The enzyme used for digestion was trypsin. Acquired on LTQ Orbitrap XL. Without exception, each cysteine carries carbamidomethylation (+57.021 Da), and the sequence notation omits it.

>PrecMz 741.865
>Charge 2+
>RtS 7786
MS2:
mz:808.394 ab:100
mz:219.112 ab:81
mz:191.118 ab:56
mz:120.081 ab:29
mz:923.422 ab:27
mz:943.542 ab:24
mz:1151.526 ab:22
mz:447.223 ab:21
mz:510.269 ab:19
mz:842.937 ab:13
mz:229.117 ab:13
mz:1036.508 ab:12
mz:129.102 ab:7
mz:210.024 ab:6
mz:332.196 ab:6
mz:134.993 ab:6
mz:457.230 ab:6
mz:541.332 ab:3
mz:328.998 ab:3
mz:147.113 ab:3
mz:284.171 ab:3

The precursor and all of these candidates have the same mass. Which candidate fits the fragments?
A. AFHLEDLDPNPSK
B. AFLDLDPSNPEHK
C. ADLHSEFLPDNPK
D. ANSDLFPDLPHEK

Option B. Matched b and y ions stand at 2 for A, 10 for B, 2 for C and 2 for D.

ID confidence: 0.99
Identified fragments: 120.081 -> immonium F, 129.102 -> y1-H2O, 147.113 -> y1, 191.118 -> a2, 219.112 -> b2, 229.117 -> LD internal, 284.171 -> y2, 332.196 -> b3, 447.223 -> b4, 457.230 -> LDLD internal, 510.269 -> y4, 808.394 -> y7, 923.422 -> y8, 1036.508 -> y9, 1151.526 -> y10